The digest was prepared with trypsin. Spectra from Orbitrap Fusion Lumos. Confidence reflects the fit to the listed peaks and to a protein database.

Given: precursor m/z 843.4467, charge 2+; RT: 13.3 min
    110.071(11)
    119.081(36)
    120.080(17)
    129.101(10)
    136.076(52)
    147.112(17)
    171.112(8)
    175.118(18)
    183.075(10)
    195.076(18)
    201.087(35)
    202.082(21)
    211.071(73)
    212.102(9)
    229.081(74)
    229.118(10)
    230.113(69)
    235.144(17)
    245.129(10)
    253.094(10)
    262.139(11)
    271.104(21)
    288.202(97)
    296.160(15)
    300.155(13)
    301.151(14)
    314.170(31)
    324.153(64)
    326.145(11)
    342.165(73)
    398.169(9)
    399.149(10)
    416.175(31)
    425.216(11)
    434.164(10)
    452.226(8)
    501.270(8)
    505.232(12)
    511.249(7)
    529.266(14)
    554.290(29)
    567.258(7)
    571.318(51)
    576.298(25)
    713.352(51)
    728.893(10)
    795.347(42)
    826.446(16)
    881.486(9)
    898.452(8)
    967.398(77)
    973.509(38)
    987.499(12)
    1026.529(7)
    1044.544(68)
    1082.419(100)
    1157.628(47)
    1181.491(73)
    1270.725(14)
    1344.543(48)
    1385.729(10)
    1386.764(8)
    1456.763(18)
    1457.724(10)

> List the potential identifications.
1. TQADLLAFLHSQVDK 99%

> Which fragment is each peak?
- 110.071: Imm-H
- 120.080: Imm-F
- 129.101: y1-H2O
- 147.112: y1
- 212.102: b2-H2O
- 230.113: b2
- 262.139: y2
- 300.155: internal ADL
- 301.151: b3
- 398.169: b4-H2O
- 399.149: b4-NH3
- 416.175: b4
- 452.226: internal HSQV
- 511.249: b5-H2O
- 529.266: b5
- 576.298: y5
- 713.352: y6
- 728.893: y13++
- 826.446: y7
- 973.509: y8
- 1026.529: y9-H2O
- 1044.544: y9
- 1157.628: y10
- 1270.725: y11
- 1385.729: y12
- 1456.763: y13